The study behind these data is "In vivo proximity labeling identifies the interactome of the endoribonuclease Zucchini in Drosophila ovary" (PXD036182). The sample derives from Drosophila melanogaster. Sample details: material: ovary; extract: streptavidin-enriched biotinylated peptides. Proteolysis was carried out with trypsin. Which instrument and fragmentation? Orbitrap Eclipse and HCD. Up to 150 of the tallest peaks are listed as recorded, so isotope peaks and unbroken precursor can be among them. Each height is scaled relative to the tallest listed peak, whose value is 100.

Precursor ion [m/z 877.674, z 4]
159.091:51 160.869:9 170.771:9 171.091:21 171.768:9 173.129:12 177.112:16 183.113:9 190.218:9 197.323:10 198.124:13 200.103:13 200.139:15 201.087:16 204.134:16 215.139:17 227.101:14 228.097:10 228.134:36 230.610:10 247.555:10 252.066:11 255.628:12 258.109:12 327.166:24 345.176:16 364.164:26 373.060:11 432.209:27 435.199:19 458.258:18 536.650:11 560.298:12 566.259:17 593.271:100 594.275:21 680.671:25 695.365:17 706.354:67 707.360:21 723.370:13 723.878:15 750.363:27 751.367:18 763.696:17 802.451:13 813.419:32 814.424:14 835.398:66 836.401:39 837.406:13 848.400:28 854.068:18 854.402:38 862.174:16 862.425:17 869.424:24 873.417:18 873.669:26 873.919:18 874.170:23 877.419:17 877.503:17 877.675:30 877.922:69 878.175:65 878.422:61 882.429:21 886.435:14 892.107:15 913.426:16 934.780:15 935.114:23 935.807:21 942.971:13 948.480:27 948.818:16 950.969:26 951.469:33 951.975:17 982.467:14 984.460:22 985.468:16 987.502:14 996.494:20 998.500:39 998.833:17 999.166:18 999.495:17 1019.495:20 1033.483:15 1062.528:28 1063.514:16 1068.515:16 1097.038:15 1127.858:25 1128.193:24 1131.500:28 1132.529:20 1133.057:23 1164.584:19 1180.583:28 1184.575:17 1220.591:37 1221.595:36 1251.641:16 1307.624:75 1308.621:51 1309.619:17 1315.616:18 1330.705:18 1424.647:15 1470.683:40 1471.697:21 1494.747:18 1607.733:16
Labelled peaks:
y2 +GK 204.13
y3 +C(+57.02) 364.16
y4 +A 435.20
y6 +GT 593.27
y7 +L 706.35
y8 +E 835.40
y9 +I 948.48
y10 +N 1062.53
y12 +GT 1220.59
y13 +S 1307.62
y14 +Y 1470.68
y15 +H 1607.73
y18^2 +EVQ 982.47
y20^2 +KT 1097.04
b3 +KSE 345.18
b4 +I 458.26
b6 +EY 750.36
b7 +Y 913.43
b8 +A 984.46
b9 +M(+15.99) 1131.50
b9^2 566.26
b11 +LA 1315.62
b16^2 950.97
b17^2 +H 1019.50
b22^3 854.07
b24^3 +IE 934.78
y22-17^2 1180.58
b2-18 198.12
b3-18 327.17
precursor-17^4 873.42
precursor^4 877.68
internal AK 200.14
internal VQ 228.13
y6 isotope 594.28
y7 isotope 707.36
b6 isotope 751.37
y8 isotope 836.40
y8 2nd isotope 837.41
b22^3 isotope 854.40
precursor-17^4 isotope 873.67
precursor-17^4 2nd isotope 873.92
precursor-17^4 3rd isotope 874.17
precursor^4 isotope 877.92
precursor^4 2nd isotope 878.18
precursor^4 3rd isotope 878.42
b24^3 isotope 935.11
b16^2 isotope 951.47
b16^2 2nd isotope 951.98
b8 isotope 985.47
y12 isotope 1221.60
y13 isotope 1308.62
y13 2nd isotope 1309.62
y14 isotope 1471.70
Proposed peptides:
#1 KSEIEYYAM(+15.99)LAKTEVQHYSGTNIELGTAC(+57.02)GK: 99%
PTMs: oxidation on M9 and carbamidomethylation on C29; Monoisotopic mass: 3506.6698 Da; Backbone bonds with an ion: 20 of 30; Precursor neutral mass: 3506.667 Da